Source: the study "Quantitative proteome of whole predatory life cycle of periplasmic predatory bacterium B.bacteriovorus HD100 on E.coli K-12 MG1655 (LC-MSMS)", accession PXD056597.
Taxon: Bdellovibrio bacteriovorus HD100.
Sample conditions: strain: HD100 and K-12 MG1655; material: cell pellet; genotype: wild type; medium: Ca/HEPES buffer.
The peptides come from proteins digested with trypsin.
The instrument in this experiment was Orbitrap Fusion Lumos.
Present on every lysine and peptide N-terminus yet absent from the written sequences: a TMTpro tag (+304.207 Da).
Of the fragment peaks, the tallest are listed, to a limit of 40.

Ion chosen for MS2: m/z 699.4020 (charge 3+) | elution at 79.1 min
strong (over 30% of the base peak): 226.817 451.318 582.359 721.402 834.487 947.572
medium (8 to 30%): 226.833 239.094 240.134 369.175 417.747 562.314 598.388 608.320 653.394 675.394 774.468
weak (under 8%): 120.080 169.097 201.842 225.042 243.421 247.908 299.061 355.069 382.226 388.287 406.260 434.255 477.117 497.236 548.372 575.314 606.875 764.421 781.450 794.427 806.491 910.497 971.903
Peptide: TSDLILPAAEQAMK (high)
Elemental formula: C80[13C]14H160N18[15N]4O28S
Monoisotopic mass: 2095.1844 Da
Precursor error: -0.1 ppm
Intensity explained: 55%
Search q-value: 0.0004
From protein: 3-oxoacyl-(Acyl-carrier-protein) synthase III (fabH, Q6MR21)
Residues: 57-70
Species: Bdellovibrio bacteriovorus
Neutral mass: 2095.184 Da
Order not shown by the fragments: S2-D3, P7-A9
Peak identities:
* 169.10 = int. PA
* 240.13 = int. PAA
* 369.18 = int. PAAE
* 406.26 = b1
* 451.32 = y1
* 497.24 = int. PAAEQ
* 575.31 = y8 2+
* 582.36 = y2
* 608.32 = b3
* 653.39 = y3
* 721.40 = b4
* 764.42 = y4-NH3
* 781.45 = y4
* 806.49 = a5
* 834.49 = b5
* 910.50 = y5
* 947.57 = b6